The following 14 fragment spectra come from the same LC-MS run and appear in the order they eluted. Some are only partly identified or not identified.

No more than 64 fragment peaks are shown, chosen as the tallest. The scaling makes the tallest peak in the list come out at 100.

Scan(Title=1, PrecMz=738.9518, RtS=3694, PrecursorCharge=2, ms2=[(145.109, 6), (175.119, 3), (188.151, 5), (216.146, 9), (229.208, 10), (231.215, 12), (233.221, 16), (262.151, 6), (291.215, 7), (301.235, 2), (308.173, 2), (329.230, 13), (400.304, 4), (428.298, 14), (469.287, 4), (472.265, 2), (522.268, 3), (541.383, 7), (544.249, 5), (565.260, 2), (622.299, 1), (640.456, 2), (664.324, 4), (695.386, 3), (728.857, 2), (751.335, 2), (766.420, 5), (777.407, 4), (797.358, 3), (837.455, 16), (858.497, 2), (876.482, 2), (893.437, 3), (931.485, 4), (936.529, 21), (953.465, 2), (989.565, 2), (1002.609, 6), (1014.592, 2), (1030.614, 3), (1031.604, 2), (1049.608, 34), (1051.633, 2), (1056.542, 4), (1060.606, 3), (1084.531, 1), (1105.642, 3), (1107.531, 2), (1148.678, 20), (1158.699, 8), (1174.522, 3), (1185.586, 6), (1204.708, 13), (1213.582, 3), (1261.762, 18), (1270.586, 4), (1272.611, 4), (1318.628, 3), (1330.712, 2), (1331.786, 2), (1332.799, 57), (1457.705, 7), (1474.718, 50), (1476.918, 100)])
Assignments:
291.22 y1
695.39 y5
766.42 y6
837.46 y7
936.53 y8
1049.61 y9
1148.68 y10
1261.76 y11
216.15 b1
329.23 b2
428.30 b3
541.38 b4
640.46 b5
1031.60 y9-H2O
188.15 a1
301.24 a2
400.30 a3
145.11 intact tag
Top hit: [iTRAQ4plex]-ALVLVAAPEGVK[iTRAQ4plex] plus a sodium ion in place of a proton (+21.982 Da), site not determined (0.90)

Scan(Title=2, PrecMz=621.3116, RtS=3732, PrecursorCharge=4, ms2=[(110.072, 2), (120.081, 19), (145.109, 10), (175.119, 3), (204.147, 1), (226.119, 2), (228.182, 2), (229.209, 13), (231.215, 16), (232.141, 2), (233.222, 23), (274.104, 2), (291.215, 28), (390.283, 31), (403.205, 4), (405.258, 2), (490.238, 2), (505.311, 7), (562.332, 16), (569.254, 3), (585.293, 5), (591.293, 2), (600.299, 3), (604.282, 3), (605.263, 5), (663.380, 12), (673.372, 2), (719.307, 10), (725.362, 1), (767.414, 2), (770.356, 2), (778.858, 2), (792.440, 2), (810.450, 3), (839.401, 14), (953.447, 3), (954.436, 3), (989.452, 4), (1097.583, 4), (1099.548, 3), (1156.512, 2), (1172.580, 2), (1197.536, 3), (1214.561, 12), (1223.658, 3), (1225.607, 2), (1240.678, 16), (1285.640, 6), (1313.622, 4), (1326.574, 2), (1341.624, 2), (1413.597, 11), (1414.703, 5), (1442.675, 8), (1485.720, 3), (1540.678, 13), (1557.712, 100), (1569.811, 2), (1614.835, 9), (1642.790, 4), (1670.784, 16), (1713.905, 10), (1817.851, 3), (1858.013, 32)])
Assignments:
291.22 y1
390.28 y2
505.31 y3
562.33 y4
663.38 y5
810.45 y6
232.14 b1
403.21 b3
490.24 b4
605.26 b5
719.31 b6
989.45 b8
1214.56 b10
1313.62 b11
1442.68 b12
1557.71 b13
1670.78 b14
1817.85 b15
792.44 y6-H2O
1197.54 b10-NH3
1540.68 b13-NH3
770.36 b13-H2O(2+)
204.15 a1
1285.64 a11
1642.79 a14
226.12 PQ internal
274.10 TGD internal
569.25 PQVED internal
120.08 imm. F
145.11 intact tag
Top hit: [iTRAQ4plex]-SGNSN[Deamidated]NNRPQVEDLFTGDVK[iTRAQ4plex] picked at isotope +2 (0.45) or [iTRAQ4plex]-SGNSNN[Deamidated]NRPQVEDLFTGDVK[iTRAQ4plex] picked at isotope +2 (0.40)

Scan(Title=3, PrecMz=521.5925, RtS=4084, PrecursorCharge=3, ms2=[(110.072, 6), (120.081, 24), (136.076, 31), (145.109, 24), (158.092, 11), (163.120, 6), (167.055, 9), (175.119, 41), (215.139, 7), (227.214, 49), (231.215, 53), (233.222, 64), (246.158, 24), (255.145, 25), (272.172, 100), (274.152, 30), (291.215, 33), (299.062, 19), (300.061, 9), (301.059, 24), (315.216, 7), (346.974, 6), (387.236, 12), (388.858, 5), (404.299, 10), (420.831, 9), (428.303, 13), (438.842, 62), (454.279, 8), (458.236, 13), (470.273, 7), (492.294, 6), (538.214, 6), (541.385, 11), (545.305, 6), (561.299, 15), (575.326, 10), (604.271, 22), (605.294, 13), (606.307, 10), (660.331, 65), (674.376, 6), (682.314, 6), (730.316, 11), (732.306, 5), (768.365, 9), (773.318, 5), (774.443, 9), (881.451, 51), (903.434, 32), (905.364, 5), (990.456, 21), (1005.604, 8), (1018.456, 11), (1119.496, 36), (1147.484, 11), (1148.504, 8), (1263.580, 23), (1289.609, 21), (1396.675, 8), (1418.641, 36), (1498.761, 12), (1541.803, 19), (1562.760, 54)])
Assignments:
175.12 y1
272.17 y2
458.24 y4
768.37 y6
881.45 y7
1018.46 y8
1289.61 y11
274.15 b1
387.24 b2
545.31 b4
682.31 b5
158.09 y1-NH3
255.15 y2-NH3
470.27 b3-H2O
246.16 a1
1562.76 p
120.08 imm. F
136.08 imm. Y
145.11 intact tag
Top hit: [iTRAQ4plex]-ELTGDIYFGEPR plus a sodium ion in place of a proton (+21.982 Da), site not determined (0.90)

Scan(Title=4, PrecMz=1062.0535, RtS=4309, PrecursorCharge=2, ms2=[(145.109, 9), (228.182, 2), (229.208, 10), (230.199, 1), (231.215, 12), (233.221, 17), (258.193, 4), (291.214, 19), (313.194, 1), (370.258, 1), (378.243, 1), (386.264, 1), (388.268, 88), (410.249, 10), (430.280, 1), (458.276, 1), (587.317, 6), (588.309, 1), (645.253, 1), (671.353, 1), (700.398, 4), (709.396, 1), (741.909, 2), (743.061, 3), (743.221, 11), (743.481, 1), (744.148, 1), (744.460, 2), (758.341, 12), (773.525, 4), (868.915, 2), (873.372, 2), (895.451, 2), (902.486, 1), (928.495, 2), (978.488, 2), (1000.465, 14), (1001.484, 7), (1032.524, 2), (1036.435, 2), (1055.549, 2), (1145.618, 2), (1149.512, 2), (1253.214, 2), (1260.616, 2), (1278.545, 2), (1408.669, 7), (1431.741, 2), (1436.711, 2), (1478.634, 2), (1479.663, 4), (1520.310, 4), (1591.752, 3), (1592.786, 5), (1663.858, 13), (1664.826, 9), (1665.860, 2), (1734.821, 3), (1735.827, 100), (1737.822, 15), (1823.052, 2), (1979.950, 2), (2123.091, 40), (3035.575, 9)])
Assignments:
291.21 y1
388.27 y2
709.40 y5
895.45 y7
1032.52 y8
1145.62 y9
1260.62 y10
258.19 b1
458.28 b3
587.32 b4
700.40 b5
978.49 b7
1735.83 b14
370.26 y2-H2O
230.20 a1
430.28 a3
2123.09 p
145.11 intact tag
Top hit: [iTRAQ4plex]-IAEELYDLHGEAIDPK[iTRAQ4plex], carrying a sodium ion in place of a proton (+21.982 Da) at an undetermined site (0.90)

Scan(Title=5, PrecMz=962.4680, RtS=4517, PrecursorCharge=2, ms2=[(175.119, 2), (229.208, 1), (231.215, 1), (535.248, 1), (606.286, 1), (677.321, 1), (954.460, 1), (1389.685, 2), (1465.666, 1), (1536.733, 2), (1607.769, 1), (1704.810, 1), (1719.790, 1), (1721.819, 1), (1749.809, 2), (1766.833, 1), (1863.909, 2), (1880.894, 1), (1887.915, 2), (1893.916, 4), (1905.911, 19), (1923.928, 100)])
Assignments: no ion series assigned
Top hit: none found

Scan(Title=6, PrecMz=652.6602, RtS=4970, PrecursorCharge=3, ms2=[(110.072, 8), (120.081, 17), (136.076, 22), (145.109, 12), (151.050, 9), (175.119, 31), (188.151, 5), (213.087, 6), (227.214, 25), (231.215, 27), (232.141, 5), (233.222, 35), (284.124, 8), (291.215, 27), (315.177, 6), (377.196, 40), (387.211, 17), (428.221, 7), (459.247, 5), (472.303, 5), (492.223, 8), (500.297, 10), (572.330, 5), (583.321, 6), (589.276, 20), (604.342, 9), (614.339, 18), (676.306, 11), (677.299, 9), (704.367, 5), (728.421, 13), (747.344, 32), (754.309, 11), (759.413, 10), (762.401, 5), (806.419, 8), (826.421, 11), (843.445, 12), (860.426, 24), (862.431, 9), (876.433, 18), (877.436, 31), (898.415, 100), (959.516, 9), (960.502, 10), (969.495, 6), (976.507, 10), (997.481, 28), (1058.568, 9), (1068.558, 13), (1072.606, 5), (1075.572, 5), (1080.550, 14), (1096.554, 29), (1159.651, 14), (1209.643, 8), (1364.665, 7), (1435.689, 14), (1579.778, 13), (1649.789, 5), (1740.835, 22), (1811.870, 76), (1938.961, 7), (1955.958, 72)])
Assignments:
175.12 y1
377.20 y3
492.22 y4
589.28 y5
676.31 y6
747.34 y7
860.43 y8
1058.57 y10
1740.84 y16
387.21 b3
500.30 b4
614.34 b5
898.42 b7
997.48 b8
1096.55 b9
1209.64 b10
1579.78 b14
188.15 a1
472.30 a4
969.50 a8
1068.56 a9
213.09 PD internal
284.12 PDA internal
120.08 imm. F
145.11 intact tag
Top hit: [iTRAQ4plex]-AGNLNFDVVIASPDAMR with a sodium ion in place of a proton (+21.982 Da) (unlocalised) (0.90)

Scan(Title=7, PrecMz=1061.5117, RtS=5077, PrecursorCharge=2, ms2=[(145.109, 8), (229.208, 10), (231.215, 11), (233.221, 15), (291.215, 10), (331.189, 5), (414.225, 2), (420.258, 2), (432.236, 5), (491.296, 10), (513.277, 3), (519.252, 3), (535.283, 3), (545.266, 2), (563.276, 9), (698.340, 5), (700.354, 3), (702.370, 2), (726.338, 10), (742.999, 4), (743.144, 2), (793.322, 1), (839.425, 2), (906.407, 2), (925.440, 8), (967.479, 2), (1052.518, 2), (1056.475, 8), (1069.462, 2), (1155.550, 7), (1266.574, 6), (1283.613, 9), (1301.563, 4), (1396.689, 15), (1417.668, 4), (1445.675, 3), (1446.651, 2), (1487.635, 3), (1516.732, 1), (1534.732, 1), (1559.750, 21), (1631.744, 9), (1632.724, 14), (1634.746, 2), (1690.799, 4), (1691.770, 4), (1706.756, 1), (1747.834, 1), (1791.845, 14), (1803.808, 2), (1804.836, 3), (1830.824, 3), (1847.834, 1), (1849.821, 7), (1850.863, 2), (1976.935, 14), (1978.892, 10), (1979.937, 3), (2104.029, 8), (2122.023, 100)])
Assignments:
291.22 y1
420.26 y2
491.30 y3
925.44 y7
1056.48 y8
1155.55 y9
1283.61 y10
1396.69 y11
1559.75 y12
1690.80 y13
1791.85 y14
331.19 b1
432.24 b2
563.28 b3
726.34 b4
839.43 b5
967.48 b6
1445.68 b10
1516.73 b11
1631.74 b12
1266.57 y10-NH3
414.23 b2-H2O
545.27 b3-H2O
535.28 a3
1417.67 a10
1052.52 p-H2O(2+)
2122.02 p
145.11 intact tag
Top hit: [iTRAQ4plex]-WTMYIQVMPEADAEK[iTRAQ4plex] plus a sodium ion in place of a proton (+21.982 Da), site not determined (0.90)

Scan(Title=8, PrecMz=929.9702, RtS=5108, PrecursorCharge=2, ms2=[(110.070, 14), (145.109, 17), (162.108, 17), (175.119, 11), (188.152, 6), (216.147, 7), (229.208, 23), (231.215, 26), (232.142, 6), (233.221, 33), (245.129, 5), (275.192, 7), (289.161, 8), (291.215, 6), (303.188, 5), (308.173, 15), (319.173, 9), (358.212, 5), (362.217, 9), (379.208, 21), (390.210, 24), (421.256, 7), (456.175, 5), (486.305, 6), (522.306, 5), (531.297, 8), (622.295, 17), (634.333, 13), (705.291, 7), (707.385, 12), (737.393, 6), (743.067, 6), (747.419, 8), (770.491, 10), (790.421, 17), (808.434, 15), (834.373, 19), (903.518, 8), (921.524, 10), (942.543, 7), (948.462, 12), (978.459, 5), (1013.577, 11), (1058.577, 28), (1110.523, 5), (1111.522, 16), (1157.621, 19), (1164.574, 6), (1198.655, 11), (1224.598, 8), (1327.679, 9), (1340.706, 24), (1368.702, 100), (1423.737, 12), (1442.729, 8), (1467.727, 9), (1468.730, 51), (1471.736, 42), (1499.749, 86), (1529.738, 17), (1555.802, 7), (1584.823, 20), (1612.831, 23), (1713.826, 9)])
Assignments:
308.17 b1
421.26 b2
522.31 b3
707.39 b5
808.43 b6
921.52 b7
1058.58 b8
1368.70 b12
1499.75 b13
1612.83 b14
790.42 b6-H2O
1340.71 a12
110.07 imm. H
145.11 intact tag
Top hit: [iTRAQ4plex]-YITGQTLHVN[Ammonia-loss]GGMLMP (0.70)

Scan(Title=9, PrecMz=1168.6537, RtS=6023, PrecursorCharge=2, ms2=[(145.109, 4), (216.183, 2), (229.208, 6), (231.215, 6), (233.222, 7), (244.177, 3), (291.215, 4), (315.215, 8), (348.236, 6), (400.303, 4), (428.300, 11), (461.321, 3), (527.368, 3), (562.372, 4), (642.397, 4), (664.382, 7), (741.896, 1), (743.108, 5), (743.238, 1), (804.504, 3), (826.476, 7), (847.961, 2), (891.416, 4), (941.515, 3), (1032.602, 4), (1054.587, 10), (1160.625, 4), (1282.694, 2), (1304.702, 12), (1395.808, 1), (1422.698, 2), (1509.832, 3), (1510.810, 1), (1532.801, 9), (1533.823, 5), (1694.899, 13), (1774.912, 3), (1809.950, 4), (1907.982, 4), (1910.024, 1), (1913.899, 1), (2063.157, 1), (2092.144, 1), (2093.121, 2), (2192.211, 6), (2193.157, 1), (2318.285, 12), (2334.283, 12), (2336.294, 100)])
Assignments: no ion series assigned
Top hit: unassigned

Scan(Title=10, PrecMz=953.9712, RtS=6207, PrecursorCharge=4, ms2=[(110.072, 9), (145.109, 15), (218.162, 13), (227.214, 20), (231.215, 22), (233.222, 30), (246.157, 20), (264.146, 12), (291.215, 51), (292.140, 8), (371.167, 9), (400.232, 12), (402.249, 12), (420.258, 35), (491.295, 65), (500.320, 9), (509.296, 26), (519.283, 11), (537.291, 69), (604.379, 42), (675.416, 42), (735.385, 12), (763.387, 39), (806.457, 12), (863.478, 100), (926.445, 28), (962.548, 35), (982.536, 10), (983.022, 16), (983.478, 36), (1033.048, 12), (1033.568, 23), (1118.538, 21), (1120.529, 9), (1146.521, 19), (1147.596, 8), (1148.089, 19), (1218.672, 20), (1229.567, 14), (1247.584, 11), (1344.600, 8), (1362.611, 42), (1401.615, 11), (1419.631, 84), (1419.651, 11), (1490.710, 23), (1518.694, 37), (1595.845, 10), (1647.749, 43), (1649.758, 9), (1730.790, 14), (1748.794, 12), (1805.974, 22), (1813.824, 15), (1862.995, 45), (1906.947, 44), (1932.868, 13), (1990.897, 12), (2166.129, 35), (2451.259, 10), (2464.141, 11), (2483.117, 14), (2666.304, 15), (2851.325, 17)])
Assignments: no ion series assigned
Top hit: unassigned

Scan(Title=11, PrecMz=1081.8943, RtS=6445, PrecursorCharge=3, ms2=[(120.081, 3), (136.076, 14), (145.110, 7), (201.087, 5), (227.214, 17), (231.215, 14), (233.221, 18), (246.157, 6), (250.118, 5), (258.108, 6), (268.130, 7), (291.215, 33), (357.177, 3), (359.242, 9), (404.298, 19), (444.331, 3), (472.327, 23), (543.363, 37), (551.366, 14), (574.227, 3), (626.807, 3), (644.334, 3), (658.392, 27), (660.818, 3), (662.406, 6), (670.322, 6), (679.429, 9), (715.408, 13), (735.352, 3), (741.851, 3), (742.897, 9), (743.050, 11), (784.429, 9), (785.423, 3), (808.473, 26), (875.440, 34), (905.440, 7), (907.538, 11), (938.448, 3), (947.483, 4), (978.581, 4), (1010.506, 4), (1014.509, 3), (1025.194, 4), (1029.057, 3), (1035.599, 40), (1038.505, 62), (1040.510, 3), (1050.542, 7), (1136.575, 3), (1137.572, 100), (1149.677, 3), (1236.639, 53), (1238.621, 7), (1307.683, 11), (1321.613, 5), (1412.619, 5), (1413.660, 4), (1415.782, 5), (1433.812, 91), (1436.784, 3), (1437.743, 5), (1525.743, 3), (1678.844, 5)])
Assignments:
291.22 y1
404.30 y2
551.37 y3
679.43 y4
808.47 y5
907.54 y6
978.58 y7
1035.60 y8
1433.81 y12
246.16 b1
359.24 b2
472.33 b3
543.36 b4
658.39 b5
715.41 b6
875.44 b7
1038.51 b8
1137.57 b9
1236.64 b10
1307.68 b11
1678.84 b15
662.41 y4-NH3
1415.78 y12-H2O
444.33 a3
1010.51 a8
201.09 AE internal
258.11 EQ internal
357.18 VEQ internal
120.08 imm. F
136.08 imm. Y
145.11 intact tag
Top hit: [iTRAQ4plex]-TLLAN[Deamidated]GC[Carbamidomethyl]YVVAEGANMPSTLGAVEQFIK[iTRAQ4plex] picked at isotope +1 (0.90)

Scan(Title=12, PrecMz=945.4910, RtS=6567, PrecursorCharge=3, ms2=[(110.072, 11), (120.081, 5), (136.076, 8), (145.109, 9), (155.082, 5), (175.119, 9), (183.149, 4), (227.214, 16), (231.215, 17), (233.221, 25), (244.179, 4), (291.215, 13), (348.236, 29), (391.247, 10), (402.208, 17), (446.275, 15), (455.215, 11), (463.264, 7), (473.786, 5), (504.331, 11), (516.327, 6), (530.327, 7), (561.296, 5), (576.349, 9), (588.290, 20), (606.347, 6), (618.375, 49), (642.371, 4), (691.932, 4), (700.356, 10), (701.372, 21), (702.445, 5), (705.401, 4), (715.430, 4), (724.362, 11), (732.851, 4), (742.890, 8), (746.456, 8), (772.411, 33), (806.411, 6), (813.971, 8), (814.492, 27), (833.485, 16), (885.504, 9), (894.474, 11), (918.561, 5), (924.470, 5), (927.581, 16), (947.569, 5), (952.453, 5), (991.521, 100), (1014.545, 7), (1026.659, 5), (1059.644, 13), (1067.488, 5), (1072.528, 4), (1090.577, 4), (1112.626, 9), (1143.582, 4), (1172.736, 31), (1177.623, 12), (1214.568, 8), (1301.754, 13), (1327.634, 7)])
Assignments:
291.22 y1
348.24 y2
463.26 y3
576.35 y4
746.46 y6
833.49 y7
473.79 y8(2+)
1059.64 y9
530.33 y9(2+)
402.21 b3
588.29 b4
701.37 b5
772.41 b6
885.50 b7
1014.55 b8
1143.58 b9
145.11 intact tag
Top hit: [iTRAQ4plex]-AADWIALEEAM[Oxidation]ENGNILSGIIN[Deamidated]GK[iTRAQ4plex] (0.99)

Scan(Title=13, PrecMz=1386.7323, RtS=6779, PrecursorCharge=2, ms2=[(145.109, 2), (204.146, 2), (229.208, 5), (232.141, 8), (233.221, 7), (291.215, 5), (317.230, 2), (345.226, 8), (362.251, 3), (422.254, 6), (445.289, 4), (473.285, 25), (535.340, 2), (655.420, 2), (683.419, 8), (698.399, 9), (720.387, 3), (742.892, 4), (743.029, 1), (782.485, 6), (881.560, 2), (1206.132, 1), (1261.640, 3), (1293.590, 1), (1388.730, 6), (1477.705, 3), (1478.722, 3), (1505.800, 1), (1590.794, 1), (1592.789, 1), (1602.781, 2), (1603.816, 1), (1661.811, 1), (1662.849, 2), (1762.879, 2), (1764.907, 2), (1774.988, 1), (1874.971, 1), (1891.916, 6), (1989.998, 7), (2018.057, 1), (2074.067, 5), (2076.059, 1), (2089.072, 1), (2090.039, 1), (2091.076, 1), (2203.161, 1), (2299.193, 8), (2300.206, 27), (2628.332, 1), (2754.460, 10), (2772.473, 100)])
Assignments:
291.22 y1
422.25 y2
535.34 y3
698.40 y4
1477.71 y11
1590.79 y12
1661.81 y13
1762.88 y14
1891.92 y15
2090.04 y17
2203.16 y18
2300.21 y19
232.14 b1
345.23 b2
473.29 b3
683.42 b5
782.49 b6
881.56 b7
1774.99 b15
1206.13 y20-NH3(2+)
204.15 a1
317.23 a2
445.29 a3
2772.47 p
145.11 intact tag
Top hit: [iTRAQ4plex]-SIQPLVVETAISEIQQGDYLMK[iTRAQ4plex] and a sodium ion in place of a proton (+21.982 Da), position not fixed by the fragments (0.90)

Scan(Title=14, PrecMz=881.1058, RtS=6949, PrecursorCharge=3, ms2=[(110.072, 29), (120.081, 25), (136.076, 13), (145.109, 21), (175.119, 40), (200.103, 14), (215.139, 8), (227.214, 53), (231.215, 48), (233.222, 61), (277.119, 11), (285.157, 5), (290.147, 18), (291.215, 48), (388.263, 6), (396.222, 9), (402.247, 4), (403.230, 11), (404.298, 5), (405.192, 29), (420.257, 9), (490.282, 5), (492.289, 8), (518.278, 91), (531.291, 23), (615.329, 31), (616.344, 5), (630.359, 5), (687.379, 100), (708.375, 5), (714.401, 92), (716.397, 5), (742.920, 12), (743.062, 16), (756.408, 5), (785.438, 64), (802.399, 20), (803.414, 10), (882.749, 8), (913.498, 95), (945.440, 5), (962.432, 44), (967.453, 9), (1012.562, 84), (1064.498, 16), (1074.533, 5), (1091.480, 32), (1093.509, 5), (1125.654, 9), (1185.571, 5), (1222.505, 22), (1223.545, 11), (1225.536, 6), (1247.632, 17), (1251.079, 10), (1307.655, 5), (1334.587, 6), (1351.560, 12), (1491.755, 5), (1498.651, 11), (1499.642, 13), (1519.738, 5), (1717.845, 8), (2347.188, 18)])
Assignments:
175.12 y1
290.15 y2
403.23 y3
531.29 y4
630.36 y5
687.38 y6
802.40 y7
962.43 y8
1091.48 y9
405.19 b2
518.28 b3
615.33 b4
714.40 b5
785.44 b6
913.50 b7
1012.56 b8
1125.65 b9
490.28 a3
200.10 AQ internal
277.12 FE internal
285.16 GVQ internal
396.22 PVAQ internal
120.08 imm. F
145.11 intact tag
Top hit: [iTRAQ4plex]-MELPVAQVLFEM[Oxidation]EC[Carbamidomethyl]N[Deamidated]GVQIDR picked at isotope +2 (0.90)

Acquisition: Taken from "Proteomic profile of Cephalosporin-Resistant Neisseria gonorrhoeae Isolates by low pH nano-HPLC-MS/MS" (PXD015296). The sample analysed here came from Neisseria gonorrhoeae. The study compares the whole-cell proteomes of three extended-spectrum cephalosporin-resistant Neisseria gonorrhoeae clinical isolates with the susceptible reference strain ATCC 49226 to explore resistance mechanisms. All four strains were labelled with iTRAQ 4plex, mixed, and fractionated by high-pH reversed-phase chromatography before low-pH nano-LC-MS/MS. Cells grown 20 h on GC agar, lysed in urea/SDS with sonication, reduced, alkylated, acetone-precipitated, trypsin-digested, iTRAQ 4plex labelled and pooled; high-pH RP fractionation into 12 fractions; nano-LC C18 on Q Exactive. Experimental condition: material: cells; medium: GC agar; time: 20 h growth; extract: whole-cell lysate, tryptic peptides; itraq channels: reference strain ATCC 49226 (114) and three cephalosporin-resistant clinical isolates (115, 116, 117). Protease used: trypsin. Source instrument: Q Exactive.